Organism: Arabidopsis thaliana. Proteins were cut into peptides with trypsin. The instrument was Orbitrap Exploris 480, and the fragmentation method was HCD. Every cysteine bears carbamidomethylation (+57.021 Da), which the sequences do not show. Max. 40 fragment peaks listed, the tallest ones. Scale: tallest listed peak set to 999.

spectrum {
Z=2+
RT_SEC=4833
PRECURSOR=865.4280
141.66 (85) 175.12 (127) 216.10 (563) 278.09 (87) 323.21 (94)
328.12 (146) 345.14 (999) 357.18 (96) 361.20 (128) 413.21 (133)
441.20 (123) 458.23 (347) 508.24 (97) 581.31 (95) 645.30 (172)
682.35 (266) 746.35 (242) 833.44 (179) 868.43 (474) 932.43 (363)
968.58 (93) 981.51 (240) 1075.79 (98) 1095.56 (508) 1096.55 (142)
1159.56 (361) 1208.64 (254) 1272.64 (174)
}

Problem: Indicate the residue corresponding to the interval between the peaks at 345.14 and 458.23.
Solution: Observed 113.09, residue mass 113.08, matched to leucine or isoleucine (L/I).

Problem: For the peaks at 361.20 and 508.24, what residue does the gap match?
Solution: The separation is 147.04, consistent with methionine (M) with oxidation at residue mass 147.04.

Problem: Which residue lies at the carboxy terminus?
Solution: Arginine, R.

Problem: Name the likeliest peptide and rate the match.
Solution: TNELLNLWTHM[Oxidation]WR
Certainty: 0.99

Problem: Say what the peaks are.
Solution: 175.12 y1; 216.10 b2; 328.12 b3-NH3; 345.14 b3; 357.18 NEL internal; 361.20 y2; 441.20 b4-NH3; 458.23 b4; 508.24 y3; 645.30 y4; 682.35 y5-CH4SO; 746.35 y5; 833.44 precursor-CH4SO^2+; 868.43 y6-CH4SO; 932.43 y6; 981.51 y7-CH4SO; 1095.56 y8-CH4SO; 1159.56 y8; 1208.64 y9-CH4SO; 1272.64 y9

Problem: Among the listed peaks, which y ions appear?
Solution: y1, y2, y3, y4, y5, y6, y8 and y9.

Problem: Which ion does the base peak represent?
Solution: m/z 345.14 is assigned as b3, that is, the first 3 residues (TNE), charge 1+.

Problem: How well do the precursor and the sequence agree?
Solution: +0.5 ppm, based on a calculated m/z of 865.4276.